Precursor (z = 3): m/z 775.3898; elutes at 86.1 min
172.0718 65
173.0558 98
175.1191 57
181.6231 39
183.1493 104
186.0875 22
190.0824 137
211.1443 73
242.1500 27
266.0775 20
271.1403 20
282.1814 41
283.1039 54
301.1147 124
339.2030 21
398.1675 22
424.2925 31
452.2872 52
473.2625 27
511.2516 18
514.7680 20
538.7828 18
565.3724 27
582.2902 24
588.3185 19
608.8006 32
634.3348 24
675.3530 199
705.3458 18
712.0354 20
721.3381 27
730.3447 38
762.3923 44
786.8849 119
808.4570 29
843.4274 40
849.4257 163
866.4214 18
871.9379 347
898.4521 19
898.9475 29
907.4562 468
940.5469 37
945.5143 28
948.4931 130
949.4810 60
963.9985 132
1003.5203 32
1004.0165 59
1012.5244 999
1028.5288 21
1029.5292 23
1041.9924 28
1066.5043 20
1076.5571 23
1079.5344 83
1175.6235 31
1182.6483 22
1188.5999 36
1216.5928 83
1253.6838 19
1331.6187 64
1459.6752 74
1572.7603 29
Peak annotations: 173.0558 b2, 175.1191 y1, 183.1493 int PL-CO, 186.0875 int GQ, 211.1443 int PL, 242.1500 int IQ, 282.1814 int PLA, 283.1039 b3-H2O, 301.1147 b3, 339.2030 int QPL, 398.1675 b4, 452.2872 int PLAGL, 511.2516 b5, 565.3724 int PLAGLI, 582.2902 b6, 608.8006 y11++, 634.3348 y5, 675.3530 y19+++, 721.3381 y13-H2O++, 730.3447 y13++, 762.3923 y7, 786.8849 y14++, 843.4274 y15++, 849.4257 y8, 871.9379 y16++, 898.4521 y17-H2O++, 898.9475 y17-NH3++, 907.4562 y17++, 948.4931 y9, 963.9985 y18++, 1003.5203 y19-H2O++, 1004.0165 y19-NH3++, 1012.5244 y19++, 1076.5571 y20++, 1079.5344 y10, 1216.5928 y11, 1331.6187 y12, 1459.6752 y13, 1572.7603 y14
Hits:
  DGQPLAGLIQDHMVSGANMTIR 99%
Precursor mass error: +2.7 ppm
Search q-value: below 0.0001
Neutral mass: 2323.148 Da
Order not fixed by the main ion series: D1-G2, G16-A17, N18-I21

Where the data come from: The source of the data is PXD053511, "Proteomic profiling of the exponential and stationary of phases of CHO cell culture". Sampled organism(s): Cricetulus griseus. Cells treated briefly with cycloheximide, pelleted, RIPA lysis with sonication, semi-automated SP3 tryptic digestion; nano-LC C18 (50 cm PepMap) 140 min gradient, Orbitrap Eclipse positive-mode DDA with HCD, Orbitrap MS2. The sample: strain: CHO-K1GS (non-antibody producing); material: cell pellet; medium: CD FortiCHO with 4 mM L-glutamine; treatment: cycloheximide before harvest; dose: 100 µg/ml for 5 min; time: 96 h (exponential phase). Protease used: trypsin. Fragment spectra were generated by HCD and measured on Orbitrap Eclipse.